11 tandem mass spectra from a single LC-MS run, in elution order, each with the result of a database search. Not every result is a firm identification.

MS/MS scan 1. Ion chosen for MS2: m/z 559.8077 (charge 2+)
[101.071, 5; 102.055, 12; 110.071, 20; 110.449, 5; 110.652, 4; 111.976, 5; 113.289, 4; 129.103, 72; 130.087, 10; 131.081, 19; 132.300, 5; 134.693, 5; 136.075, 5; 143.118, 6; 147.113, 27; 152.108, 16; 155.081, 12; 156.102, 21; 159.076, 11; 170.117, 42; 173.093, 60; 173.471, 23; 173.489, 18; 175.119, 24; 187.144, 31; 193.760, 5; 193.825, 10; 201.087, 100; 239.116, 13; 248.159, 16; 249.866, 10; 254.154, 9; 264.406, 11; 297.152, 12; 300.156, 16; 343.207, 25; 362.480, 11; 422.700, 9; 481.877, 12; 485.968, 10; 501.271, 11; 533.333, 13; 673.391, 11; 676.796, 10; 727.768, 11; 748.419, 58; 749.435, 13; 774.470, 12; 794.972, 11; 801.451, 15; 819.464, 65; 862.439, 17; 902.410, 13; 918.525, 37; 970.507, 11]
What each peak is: 147.11 y1 +K | 248.16 y2 +T | 533.33 y4 +K(hib)A | 748.42 y6 +SQ | 819.46 y7 +A | 918.53 y8 +V | 201.09 b2 +AE | 300.16 b3 +V | 129.10 y1-H2O | 130.09 y1-NH3 | 801.45 y7-H2O | 173.09 a2 | 131.08 int. AS-CO | 159.08 int. AS | 101.07 Q immonium | 102.06 E immonium
Candidate sequences:
1. AEVASQK(hib)ATK (0.90)
Calculated mass: 1117.5979 Da | Error: +2.6 ppm | Bonds covered: 6 of 9

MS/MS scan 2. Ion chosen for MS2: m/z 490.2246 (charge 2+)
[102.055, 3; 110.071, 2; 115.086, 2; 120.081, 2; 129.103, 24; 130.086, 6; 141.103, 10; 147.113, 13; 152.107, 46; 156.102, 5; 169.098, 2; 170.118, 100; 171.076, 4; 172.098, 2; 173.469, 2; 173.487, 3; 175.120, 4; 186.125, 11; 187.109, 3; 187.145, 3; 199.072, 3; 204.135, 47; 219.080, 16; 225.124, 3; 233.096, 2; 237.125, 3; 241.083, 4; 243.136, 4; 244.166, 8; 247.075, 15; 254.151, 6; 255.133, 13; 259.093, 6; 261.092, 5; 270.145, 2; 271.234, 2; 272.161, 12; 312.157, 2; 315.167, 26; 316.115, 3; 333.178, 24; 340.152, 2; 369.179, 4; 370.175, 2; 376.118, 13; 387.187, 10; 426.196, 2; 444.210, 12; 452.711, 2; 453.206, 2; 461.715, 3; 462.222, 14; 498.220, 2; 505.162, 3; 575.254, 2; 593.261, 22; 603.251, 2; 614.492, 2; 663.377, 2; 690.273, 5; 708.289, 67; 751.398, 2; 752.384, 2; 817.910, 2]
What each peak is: 147.11 y1 +K | 204.14 y2 +G | 333.18 y3 +E | 462.22 y4 +E | 593.26 y5 +M | 708.29 y6 +D | 461.72 y7^2 +K(hib) | 272.16 b2 +GK(hib) | 387.19 b3 +D | 129.10 y1-H2O | 130.09 y1-NH3 | 186.13 y2-H2O | 187.11 y2-NH3 | 315.17 y3-H2O | 444.21 y4-H2O | 575.25 y5-H2O | 690.27 y6-H2O | 452.71 y7-H2O^2 | 453.21 y7-NH3^2 | 254.15 b2-H2O | 255.13 b2-NH3 | 369.18 b3-H2O | 244.17 a2 | 219.08 int. DM-CO | 233.10 int. ME-CO | 241.08 int. EE-H2O | 247.08 int. DM | 259.09 int. EE | 261.09 int. ME | 316.12 int. EEG | 376.12 int. DME | 505.16 int. DMEE | 102.06 E immonium
Candidate sequences:
1. GK(hib)DMEEGK (0.90)
Calculated mass: 978.4328 Da | Error: +1.9 ppm | Bonds covered: 7 of 7

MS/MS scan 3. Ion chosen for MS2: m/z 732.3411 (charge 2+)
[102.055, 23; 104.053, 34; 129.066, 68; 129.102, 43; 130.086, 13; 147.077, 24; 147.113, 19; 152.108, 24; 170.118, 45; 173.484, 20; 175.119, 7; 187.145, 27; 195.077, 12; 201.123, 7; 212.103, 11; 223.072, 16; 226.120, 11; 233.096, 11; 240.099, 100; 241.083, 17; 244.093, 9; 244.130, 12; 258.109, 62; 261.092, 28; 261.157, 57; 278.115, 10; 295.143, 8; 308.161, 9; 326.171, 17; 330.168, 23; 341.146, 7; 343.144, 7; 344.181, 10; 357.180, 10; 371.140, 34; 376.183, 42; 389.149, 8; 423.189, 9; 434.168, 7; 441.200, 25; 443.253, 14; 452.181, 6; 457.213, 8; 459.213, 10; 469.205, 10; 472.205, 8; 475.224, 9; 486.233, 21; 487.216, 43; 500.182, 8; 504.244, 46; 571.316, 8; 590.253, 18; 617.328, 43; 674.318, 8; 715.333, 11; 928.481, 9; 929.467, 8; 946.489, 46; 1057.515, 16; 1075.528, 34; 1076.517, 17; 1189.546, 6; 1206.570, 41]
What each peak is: 147.11 y1 +K | 261.16 y2 +N | 376.18 y3 +D | 504.24 y4 +Q | 617.33 y5 +I | 946.49 y7 +K(hib)D | 1075.53 y8 +E | 1206.57 y9 +M | 258.11 b2 +EQ | 389.15 b3 +M | 129.10 y1-H2O | 130.09 y1-NH3 | 244.13 y2-NH3 | 486.23 y4-H2O | 487.22 y4-NH3 | 715.33 y6-NH3 | 928.48 y7-H2O | 929.47 y7-NH3 | 1057.52 y8-H2O | 1189.55 y9-NH3 | 240.10 b2-H2O | 241.08 b2-NH3 | 371.14 b3-H2O | 500.18 b4-H2O | 472.21 b7-NH3^2 | 102.06 a1 | 233.10 int. ME-CO | 244.09 int. QD | 261.09 int. ME | 326.17 int. EK(hib)-H2O | 330.17 int. K(hib)D | 344.18 int. EK(hib) | 357.18 int. DIQ | 441.20 int. EK(hib)D-H2O | 443.25 int. K(hib)DI | 457.21 int. MEK(hib)-H2O | 459.21 int. EK(hib)D | 475.22 int. MEK(hib) | 590.25 int. MEK(hib)D | 104.05 M immonium
Candidate sequences:
1. EQMEK(hib)DIQDNK (0.90)
Calculated mass: 1462.6610 Da | Error: +4.6 ppm | Bonds covered: 8 of 10

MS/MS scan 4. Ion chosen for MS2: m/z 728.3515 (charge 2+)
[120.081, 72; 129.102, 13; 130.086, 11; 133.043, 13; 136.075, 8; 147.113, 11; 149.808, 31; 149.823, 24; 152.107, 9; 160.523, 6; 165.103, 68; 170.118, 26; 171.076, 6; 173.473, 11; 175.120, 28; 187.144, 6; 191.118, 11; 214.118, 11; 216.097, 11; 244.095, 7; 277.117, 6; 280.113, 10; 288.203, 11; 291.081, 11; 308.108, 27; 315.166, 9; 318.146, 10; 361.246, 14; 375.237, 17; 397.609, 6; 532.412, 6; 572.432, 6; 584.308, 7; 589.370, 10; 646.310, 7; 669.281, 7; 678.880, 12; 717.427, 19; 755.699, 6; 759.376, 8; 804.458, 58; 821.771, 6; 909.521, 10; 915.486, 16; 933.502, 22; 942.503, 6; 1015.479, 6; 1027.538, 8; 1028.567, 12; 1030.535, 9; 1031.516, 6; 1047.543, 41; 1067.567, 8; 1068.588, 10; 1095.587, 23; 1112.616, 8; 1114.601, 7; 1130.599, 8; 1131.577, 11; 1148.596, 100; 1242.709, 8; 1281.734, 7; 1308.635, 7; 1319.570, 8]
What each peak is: 175.12 y1 +R | 288.20 y2 +L | 375.24 y3 +S | 589.37 y4 +K(hib) | 717.43 y5 +Q | 804.46 y6 +S | 933.50 y7 +E | 1047.54 y8 +N | 1148.60 y9 +T | 1308.64 y10 +C(cam) | 308.11 b2 +FC(cam) | 915.49 y7-H2O | 1130.60 y9-H2O | 1131.58 y9-NH3 | 646.31 y10-NH3^2 | 280.11 a2 | 216.10 int. TN | 244.10 int. NE | 120.08 F immonium | 133.04 C(cam) immonium
Candidate sequences:
1. FC(cam)TNESQK(hib)SLR (0.90)
Calculated mass: 1454.6824 Da | Error: +4.2 ppm | Bonds covered: 10 of 10

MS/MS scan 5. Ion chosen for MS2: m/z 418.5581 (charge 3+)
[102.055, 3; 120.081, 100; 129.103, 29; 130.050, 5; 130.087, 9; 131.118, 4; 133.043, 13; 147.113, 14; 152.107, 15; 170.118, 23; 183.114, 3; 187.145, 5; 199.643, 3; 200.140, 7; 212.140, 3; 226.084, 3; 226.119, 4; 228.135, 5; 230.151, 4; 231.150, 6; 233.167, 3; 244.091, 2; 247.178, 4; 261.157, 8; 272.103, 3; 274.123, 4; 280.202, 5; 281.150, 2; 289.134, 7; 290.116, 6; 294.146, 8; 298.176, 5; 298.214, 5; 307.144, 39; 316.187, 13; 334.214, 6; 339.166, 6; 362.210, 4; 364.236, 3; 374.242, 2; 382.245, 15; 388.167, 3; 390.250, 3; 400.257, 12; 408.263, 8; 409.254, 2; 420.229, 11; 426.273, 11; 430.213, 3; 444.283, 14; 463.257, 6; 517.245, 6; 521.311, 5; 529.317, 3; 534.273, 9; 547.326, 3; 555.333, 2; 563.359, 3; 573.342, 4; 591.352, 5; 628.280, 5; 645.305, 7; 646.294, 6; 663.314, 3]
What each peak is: 147.11 y1 +K | 307.14 y2 +C(cam) | 420.23 y3 +L | 534.27 y4 +N | 663.31 y5 +E | 230.15 b2 +KT | 444.28 b3 +K(hib) | 591.35 b4 +F | 129.10 y1-H2O | 130.09 y1-NH3 | 289.13 y2-H2O | 290.12 y2-NH3 | 517.25 y4-NH3 | 645.31 y5-H2O | 646.29 y5-NH3 | 212.14 b2-H2O | 426.27 b3-H2O | 573.34 b4-H2O | 563.36 a4 | 200.14 int. NL-CO | 228.14 int. NL | 274.12 int. LC(cam) | 298.18 int. TK(hib)-H2O | 316.19 int. TK(hib) | 334.21 int. K(hib)F-CO | 362.21 int. K(hib)F | 388.17 int. NLC(cam) | 463.26 int. TK(hib)F | 102.06 E immonium | 120.08 F immonium | 133.04 C(cam) immonium
Candidate sequences:
1. KTK(hib)FENLC(cam)K (0.70)
2. K(hib)TKFENLC(cam)K (0.20)

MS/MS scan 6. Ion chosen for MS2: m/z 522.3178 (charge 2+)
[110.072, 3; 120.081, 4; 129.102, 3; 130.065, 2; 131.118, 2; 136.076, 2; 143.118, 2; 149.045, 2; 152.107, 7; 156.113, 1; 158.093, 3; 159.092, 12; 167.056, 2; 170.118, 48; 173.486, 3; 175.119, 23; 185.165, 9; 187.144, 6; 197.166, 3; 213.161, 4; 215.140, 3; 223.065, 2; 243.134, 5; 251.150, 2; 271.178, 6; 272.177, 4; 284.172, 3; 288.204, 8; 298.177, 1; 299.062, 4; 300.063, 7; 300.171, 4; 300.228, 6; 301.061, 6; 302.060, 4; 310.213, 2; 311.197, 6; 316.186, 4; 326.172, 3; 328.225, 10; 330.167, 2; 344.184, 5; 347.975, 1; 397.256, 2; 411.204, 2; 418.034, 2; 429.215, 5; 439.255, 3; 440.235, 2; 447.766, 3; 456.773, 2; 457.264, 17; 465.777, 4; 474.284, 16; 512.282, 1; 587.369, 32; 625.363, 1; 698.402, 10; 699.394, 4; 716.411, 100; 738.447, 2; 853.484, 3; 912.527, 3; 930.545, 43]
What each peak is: 175.12 y1 +R | 288.20 y2 +L | 474.28 y3 +W | 587.37 y4 +L | 716.41 y5 +E | 930.55 y6 +K(hib) | 465.78 y6^2 | 328.23 b2 +LK(hib) | 457.26 b3 +E | 158.09 y1-NH3 | 271.18 y2-NH3 | 698.40 y5-H2O | 912.53 y6-H2O | 456.77 y6-H2O^2 | 310.21 b2-H2O | 311.20 b2-NH3 | 439.26 b3-H2O | 300.23 a2 | 215.14 int. EL-CO | 243.13 int. EL | 272.18 int. LW-CO | 300.17 int. LW | 316.19 int. K(hib)E-CO | 326.17 int. K(hib)E-H2O | 344.18 int. K(hib)E | 411.20 int. ELW-H2O | 429.22 int. ELW | 159.09 W immonium
Candidate sequences:
1. LK(hib)ELWLR (0.90)
Calculated mass: 1042.6175 Da | Error: +3.4 ppm | Bonds covered: 6 of 6

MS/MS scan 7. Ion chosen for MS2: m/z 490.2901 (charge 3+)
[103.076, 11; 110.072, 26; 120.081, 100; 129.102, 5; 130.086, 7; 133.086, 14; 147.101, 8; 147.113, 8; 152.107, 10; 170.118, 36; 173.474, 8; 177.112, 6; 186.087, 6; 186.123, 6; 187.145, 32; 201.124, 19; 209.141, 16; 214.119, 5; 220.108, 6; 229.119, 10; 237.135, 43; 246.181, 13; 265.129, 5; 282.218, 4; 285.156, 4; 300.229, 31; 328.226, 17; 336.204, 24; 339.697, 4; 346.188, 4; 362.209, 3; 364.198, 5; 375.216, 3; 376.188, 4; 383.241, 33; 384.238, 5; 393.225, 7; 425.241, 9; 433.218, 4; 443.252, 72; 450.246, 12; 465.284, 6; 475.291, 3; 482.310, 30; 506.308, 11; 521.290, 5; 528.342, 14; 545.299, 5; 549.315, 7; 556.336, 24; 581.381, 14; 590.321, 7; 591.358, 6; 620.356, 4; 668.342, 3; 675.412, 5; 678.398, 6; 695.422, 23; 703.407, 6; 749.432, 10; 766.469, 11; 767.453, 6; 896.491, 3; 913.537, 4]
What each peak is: 147.11 y1 +K | 246.18 y2 +V | 383.24 y3 +H | 482.31 y4 +V | 581.38 y5 +V | 695.42 y6 +N | 766.47 y7 +A | 913.54 y8 +F | 328.23 b2 +K(hib)L | 443.25 b3 +D | 556.34 b4 +L | 703.41 b5 +F | 129.10 y1-H2O | 130.09 y1-NH3 | 465.28 y4-NH3 | 678.40 y6-NH3 | 339.70 y6-NH3^2 | 749.43 y7-NH3 | 375.22 y7-NH3^2 | 896.49 y8-NH3 | 425.24 b3-H2O | 187.15 a1 | 300.23 a2 | 528.34 a4 | 675.41 a5 | 186.09 int. AN | 186.12 int. NV-CO | 201.12 int. LD-CO | 209.14 int. VH-CO | 214.12 int. NV | 229.12 int. LD | 237.14 int. VH | 285.16 int. ANV | 336.20 int. VVH | 376.19 int. DLF | 450.25 int. NVVH | 110.07 H immonium | 120.08 F immonium
Candidate sequences:
1. K(hib)LDLFANVVHVK (0.90)
Calculated mass: 1467.8449 Da | Error: +2.4 ppm | Bonds covered: 10 of 11

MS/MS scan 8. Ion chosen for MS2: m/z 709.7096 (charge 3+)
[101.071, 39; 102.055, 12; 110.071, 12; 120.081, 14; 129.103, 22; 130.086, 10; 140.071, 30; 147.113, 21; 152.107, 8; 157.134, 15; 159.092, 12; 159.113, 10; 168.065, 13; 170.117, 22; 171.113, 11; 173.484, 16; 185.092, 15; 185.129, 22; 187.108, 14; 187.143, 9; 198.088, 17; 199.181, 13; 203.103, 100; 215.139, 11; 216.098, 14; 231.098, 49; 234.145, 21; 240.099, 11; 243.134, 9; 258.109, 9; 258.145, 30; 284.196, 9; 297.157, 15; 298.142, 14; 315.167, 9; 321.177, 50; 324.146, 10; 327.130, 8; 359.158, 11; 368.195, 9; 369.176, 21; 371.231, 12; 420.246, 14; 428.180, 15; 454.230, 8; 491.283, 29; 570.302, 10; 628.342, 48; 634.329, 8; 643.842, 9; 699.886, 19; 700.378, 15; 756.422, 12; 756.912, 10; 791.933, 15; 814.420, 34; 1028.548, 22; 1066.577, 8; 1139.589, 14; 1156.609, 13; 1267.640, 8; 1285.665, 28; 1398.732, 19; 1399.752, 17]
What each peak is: 147.11 y1 +K | 234.15 y2 +S | 321.18 y3 +S | 420.25 y4 +V | 491.28 y5 +A | 628.34 y6 +H | 814.42 y7 +W | 1028.55 y8 +K(hib) | 1156.61 y9 +Q | 1285.67 y10 +E | 1398.73 y11 +L | 756.42 y12^2 +L | 791.93 y13^2 +A | 231.10 b2 +TE | 359.16 b3 +Q | 129.10 y1-H2O | 130.09 y1-NH3 | 1139.59 y9-NH3 | 570.30 y9-NH3^2 | 1267.64 y10-H2O | 634.33 y10-H2O^2 | 428.18 b4-H2O | 203.10 a2 | 157.13 int. AL-CO | 159.11 int. SV-CO | 171.11 int. VA | 185.13 int. AL | 187.11 int. SV | 198.09 int. QS-H2O | 215.14 int. LE-CO | 216.10 int. QS | 240.10 int. EQ-H2O | 243.13 int. LE | 258.11 int. EQ | 258.15 int. SVA | 284.20 int. VAL | 297.16 int. QSV-H2O | 315.17 int. QSV | 324.15 int. WH | 371.23 int. SVAL | 101.07 Q immonium | 102.06 E immonium | 110.07 H immonium | 159.09 W immonium
Candidate sequences:
1. TEQSVALLEQK(hib)WHAVSSK (0.90)
Calculated mass: 2126.1008 Da | Error: +2.9 ppm | Bonds covered: 15 of 17

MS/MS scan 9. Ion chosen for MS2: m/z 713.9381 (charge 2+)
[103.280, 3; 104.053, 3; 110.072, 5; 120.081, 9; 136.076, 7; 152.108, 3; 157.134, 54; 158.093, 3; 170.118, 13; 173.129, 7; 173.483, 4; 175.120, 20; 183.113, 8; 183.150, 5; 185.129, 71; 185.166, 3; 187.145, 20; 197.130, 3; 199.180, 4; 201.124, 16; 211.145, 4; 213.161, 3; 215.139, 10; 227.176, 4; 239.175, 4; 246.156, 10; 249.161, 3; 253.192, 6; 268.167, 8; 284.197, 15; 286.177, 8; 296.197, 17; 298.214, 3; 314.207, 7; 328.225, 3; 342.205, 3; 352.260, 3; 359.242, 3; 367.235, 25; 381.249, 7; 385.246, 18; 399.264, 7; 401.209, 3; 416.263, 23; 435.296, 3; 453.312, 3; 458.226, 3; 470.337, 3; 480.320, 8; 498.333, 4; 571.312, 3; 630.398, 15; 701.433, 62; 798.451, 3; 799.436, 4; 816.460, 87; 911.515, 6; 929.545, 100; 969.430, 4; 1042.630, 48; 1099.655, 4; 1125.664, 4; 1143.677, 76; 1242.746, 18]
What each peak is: 175.12 y1 +R | 246.16 y2 +A | 359.24 y3 +L | 416.26 y4 +G | 630.40 y5 +K(hib) | 701.43 y6 +A | 816.46 y7 +D | 929.55 y8 +L | 1042.63 y9 +L | 1143.68 y10 +T | 1242.75 y11 +V | 185.13 b2 +AL | 284.20 b3 +V | 385.25 b4 +T | 498.33 b5 +L | 158.09 y1-NH3 | 798.45 y7-H2O | 799.44 y7-NH3 | 1125.66 y10-H2O | 367.24 b4-H2O | 480.32 b5-H2O | 157.13 a2 | 470.34 a5 | 173.13 int. VT-CO | 183.11 int. VT-H2O | 185.17 int. LV-CO | 187.15 int. TL-CO | 197.13 int. TL-H2O | 199.18 int. LL-CO | 201.12 int. VT | 213.16 int. LV | 215.14 int. TL | 227.18 int. LL | 286.18 int. AK(hib) | 296.20 int. LVT-H2O | 314.21 int. LVT | 328.23 int. TLL | 342.21 int. LLD | 458.23 int. DAK(hib)G
Candidate sequences:
1. ALVTLLDAK(hib)GLAR (0.90)
Calculated mass: 1425.8555 Da | Error: +4.3 ppm | Bonds covered: 11 of 12

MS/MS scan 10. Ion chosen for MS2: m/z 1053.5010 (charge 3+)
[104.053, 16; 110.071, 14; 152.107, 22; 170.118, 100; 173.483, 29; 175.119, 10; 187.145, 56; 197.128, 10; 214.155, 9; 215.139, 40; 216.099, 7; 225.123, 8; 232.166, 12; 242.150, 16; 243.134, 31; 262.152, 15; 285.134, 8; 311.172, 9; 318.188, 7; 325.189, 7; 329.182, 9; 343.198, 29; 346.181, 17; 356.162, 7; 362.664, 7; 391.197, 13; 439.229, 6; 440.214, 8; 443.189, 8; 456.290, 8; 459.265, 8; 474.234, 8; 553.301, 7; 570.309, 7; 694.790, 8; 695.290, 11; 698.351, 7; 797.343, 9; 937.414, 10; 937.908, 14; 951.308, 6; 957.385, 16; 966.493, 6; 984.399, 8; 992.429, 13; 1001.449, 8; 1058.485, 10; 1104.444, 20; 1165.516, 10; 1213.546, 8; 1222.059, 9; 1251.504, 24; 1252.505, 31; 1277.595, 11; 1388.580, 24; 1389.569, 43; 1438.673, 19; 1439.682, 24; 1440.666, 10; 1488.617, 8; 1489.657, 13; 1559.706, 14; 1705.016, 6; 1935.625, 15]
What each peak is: 175.12 y1 +R | 262.15 y2 +S | 391.20 y3 +E | 797.34 y6 +NYE | 957.39 y7 +C(cam) | 1104.44 y8 +F | 1251.50 y9 +F | 1388.58 y10 +H | 694.79 y10^2 | 1165.52 y19^2 | 1222.06 y20^2 +L | 243.13 b2 +EL | 992.43 y16-NH3^2 | 1213.55 y20-NH3^2 | 225.12 b2-H2O | 356.16 b3-H2O | 698.35 b5-H2O | 1440.67 b23-NH3^2 | 215.14 a2 | 346.18 a3 | 325.19 int. TIQ-H2O | 343.20 int. TIQ | 443.19 int. QNAE | 459.27 int. LMK(hib) | 104.05 M immonium | 110.07 H immonium | 695.29 y10^2 isotope | 1252.51 y9 isotope
Candidate sequences:
1. ELMK(hib)QLN(deam)TIQNAEAVHFFC(cam)NYEESR (0.10)
2. ELMK(hib)QLNTIQN(deam)AEAVHFFC(cam)NYEESR (0.10)
3. ELMK(hib)QLNTIQNAEAVHFFC(cam)NYEESR with an M+1 precursor (0.10)

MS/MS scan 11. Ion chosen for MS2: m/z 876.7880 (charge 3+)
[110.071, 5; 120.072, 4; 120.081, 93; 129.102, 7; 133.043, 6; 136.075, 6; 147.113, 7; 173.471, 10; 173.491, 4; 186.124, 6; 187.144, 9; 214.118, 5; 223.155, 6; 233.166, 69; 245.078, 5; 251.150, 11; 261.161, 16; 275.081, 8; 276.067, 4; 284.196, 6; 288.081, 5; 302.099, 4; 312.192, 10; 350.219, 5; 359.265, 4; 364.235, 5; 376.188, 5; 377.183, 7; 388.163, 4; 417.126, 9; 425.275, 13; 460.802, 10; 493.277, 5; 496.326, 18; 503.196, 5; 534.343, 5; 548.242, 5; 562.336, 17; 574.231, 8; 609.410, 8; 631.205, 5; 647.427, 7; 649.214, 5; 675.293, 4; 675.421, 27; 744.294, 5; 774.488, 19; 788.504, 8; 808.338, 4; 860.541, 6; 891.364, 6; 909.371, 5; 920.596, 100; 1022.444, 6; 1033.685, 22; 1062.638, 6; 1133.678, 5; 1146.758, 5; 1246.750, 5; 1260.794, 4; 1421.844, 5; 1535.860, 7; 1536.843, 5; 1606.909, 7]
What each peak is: 147.11 y1 +K | 359.27 y3 +IV | 496.33 y4 +H | 609.41 y5 +L | 920.60 y7 +PK(hib) | 460.80 y7^2 | 1033.69 y8 +L | 1146.76 y9 +L | 1260.79 y10 +N | 1535.86 y12 +DC(cam) | 1606.91 y13 +A | 261.16 b2 +FL | 376.19 b3 +D | 548.24 b5 +GD | 909.37 b8 +EMT | 1022.44 b9 +L | 129.10 y1-H2O | 891.36 b8-H2O | 233.17 a2 | 223.16 int. LH-CO | 245.08 int. DE | 251.15 int. LH | 275.08 int. C(cam)N | 276.07 int. DC(cam) | 284.20 int. PK(hib)-CO | 288.08 int. DGD | 302.10 int. GDE | 312.19 int. PK(hib) | 350.22 int. HIV | 364.24 int. LHI | 388.16 int. C(cam)NL | 417.13 int. DGDE | 425.28 int. LPK(hib) | 503.20 int. DC(cam)NL | 562.34 int. PK(hib)LH | 675.42 int. PK(hib)LHI | 774.49 int. PK(hib)LHIV | 110.07 H immonium | 120.08 F immonium | 133.04 C(cam) immonium
Candidate sequences:
1. FLDGDEMTLADC(cam)NLLPK(hib)LHIVK (0.90)
Calculated mass: 2627.3339 Da | Error: +3.1 ppm | Bonds covered: 14 of 21

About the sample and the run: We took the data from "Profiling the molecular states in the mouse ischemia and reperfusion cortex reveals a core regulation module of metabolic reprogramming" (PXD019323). The sample was sourced from Mus musculus. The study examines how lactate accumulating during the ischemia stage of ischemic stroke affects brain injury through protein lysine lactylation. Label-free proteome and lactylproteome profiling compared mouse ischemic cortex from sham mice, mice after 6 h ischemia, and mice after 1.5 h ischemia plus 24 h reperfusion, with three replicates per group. The digesting enzyme was trypsin. Precursors were fragmented using HCD; instrument: Q Exactive Plus.